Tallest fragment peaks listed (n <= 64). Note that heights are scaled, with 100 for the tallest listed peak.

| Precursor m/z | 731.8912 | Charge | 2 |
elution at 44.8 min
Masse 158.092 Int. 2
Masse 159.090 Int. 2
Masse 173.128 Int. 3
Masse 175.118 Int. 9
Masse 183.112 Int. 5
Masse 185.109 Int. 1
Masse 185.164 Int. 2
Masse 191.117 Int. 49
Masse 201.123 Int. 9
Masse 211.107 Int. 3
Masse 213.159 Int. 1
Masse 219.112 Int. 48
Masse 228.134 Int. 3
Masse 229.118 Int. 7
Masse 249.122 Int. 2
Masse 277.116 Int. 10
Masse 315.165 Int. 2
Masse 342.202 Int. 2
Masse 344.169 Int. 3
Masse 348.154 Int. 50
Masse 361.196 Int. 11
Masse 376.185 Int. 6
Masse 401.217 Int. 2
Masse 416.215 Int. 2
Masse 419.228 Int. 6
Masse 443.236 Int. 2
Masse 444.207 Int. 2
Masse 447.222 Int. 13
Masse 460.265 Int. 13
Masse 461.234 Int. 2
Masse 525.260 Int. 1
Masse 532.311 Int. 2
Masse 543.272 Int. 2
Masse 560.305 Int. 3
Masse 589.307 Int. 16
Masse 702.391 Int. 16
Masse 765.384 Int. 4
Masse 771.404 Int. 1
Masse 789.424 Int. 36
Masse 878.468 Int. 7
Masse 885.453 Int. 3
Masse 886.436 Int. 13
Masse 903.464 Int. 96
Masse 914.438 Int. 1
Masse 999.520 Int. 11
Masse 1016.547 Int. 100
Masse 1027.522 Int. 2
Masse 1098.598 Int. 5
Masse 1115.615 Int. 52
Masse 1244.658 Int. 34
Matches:
  AFEVLNSLEVWR (99%)
Elemental formula: C68H103N17O19
Calculated monoisotopic mass: 1461.7616 Da
Mass error: +4.3 ppm
Explained intensity: 96%
Cleavages seen: 10 of 11
Neutral mass: 1461.768 Da
Residues whose order the peaks leave open: A1-F2
Assigned peaks:
y1-NH3 158.092
immonium W 159.090
SL-CO internal 173.128
y1 175.118
SL-H2O internal 183.112
VL-CO internal 185.164
a2 191.117
SL internal 201.123
EV-H2O internal 211.107
VL internal 213.159
b2 219.112
LN internal 228.134
EV internal 229.118
FE-CO internal 249.122
FE internal 277.116
LNS internal 315.165
EVL internal 342.202
y2-NH3 344.169
b3 348.154
y2 361.196
FEV internal 376.185
a4 419.228
y3-NH3 443.236
NSLE internal 444.207
b4 447.222
y3 460.265
a5 532.311
b5 560.305
y4 589.307
y5 702.391
y6-H2O 771.404
y6 789.424
y7-H2O 885.453
y7-NH3 886.436
y7 903.464
y8-NH3 999.520
y8 1016.547
y9-NH3 1098.598
y9 1115.615
y10 1244.658

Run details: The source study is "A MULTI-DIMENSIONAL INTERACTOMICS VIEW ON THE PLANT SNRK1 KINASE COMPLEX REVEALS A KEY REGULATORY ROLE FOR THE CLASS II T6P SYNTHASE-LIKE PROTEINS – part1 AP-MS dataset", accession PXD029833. The sample is from Arabidopsis thaliana. Proteins were cut into peptides with trypsin.